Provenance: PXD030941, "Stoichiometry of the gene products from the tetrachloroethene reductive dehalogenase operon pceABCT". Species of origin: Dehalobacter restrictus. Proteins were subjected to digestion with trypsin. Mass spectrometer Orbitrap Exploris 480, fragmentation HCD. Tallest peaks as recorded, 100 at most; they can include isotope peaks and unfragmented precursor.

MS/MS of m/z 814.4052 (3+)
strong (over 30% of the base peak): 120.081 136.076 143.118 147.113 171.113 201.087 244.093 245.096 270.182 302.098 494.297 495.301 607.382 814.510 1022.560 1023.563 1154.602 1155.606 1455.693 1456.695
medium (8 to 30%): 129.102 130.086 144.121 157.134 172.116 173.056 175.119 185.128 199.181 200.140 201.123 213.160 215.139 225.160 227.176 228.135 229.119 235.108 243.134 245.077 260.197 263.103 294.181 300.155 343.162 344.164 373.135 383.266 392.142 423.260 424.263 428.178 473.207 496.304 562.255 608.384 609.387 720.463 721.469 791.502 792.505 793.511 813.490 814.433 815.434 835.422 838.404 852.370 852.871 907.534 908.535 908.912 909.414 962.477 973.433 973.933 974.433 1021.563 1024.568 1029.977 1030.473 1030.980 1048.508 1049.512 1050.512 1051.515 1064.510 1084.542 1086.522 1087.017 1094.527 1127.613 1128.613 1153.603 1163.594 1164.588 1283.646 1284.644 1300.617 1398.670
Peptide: IGVLLELNC[Carbamidomethyl]ETDFVSRGDEFK (99%)
Modifications: carbamidomethylation on C9
Calculated mass: 2440.1944 Da
Precursor mass error: -0.3 ppm
Explained intensity: 34%
Protein: Elongation factor Ts (tsf, A0A857DHD2)
Protein positions: 72-92
Species: Dehalobacter restrictus
Measured neutral mass: 2440.194 Da
Order not shown by the fragments: I1-G2, N8-E10, T11-D12, F13-V14, S15-E19
Peaks accounted for: 120.081 (immonium F), 129.102 (y1-H2O), 130.086 (y1-NH3), 143.118 (a2), 144.121 (a2 13C), 147.113 (y1), 171.113 (b2), 172.116 (b2 13C), 270.182 (b3), 294.181 (y2), 302.098 (internal GDE), 383.266 (b4), 607.382 (b6-H2O), 720.463 (b7-H2O), 838.404 (y7), 852.370 (y14++), 852.871 (y14++ 13C), 908.912 (y15++), 909.414 (y15++ 13C), 973.433 (y16++), 973.933 (y16++ 13C), 974.433 (y16++ 13C2), 1029.977 (y17++), 1030.473 (y17++ 13C), 1030.980 (y17++ 13C2), 1084.542 (y9), 1086.522 (y18++), 1087.017 (y18++ 13C), 1300.617 (y11)